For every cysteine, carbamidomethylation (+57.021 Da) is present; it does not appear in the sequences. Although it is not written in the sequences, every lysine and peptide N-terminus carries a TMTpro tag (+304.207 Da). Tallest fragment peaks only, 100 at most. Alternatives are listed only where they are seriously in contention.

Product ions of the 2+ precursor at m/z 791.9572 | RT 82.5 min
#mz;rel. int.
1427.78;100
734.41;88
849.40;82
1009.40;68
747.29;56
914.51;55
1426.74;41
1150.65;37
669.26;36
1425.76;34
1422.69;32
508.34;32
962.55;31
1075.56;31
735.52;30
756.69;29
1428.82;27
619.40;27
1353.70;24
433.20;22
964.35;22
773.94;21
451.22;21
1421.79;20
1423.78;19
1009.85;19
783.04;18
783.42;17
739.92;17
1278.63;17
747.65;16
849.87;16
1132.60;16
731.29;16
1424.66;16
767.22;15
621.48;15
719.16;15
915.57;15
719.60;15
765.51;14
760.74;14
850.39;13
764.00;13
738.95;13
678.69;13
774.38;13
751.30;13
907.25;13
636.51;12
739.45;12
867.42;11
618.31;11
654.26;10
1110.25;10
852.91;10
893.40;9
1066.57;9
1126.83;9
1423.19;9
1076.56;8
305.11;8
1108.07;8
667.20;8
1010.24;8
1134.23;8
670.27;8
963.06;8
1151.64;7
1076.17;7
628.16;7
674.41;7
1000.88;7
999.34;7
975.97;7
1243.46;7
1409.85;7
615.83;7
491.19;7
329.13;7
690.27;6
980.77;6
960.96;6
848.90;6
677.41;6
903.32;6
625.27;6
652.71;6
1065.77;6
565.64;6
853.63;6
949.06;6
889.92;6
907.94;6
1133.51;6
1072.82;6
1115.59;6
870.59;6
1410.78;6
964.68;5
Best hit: QWDDILGK (very high, 99%)
Mods: only the fixed ones
Monoisotopic mass: 1581.9012 Da
Matched intensity: 26%
Bond coverage: 5 of 7
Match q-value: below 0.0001
Protein's organism: Streptomyces formicae
Measured neutral mass: 1581.900 Da
Stretches of unproven order: D3-I5
Marked peaks:
mz,ion
433.20,b1
451.22,y1
508.34,y2
619.40,b2
621.48,y3
734.41,y4 or b3
783.04,precursor-H2O(2+)
849.40,y5 or b4
962.55,b5
964.35,y6
1075.56,b6
1115.59,b7-NH3
1132.60,b7
1150.65,y7
1151.64,y7 isotope

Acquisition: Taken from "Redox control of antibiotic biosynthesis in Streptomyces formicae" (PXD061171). Origin (species): Streptomyces formicae. Sample conditions: material: whole-cell biomass; medium: SFM agar; time: 5 days growth. The digesting enzyme was trypsin. These are CID spectra acquired on Orbitrap Eclipse. The fragment scans are low resolution (about ±0.5 m/z).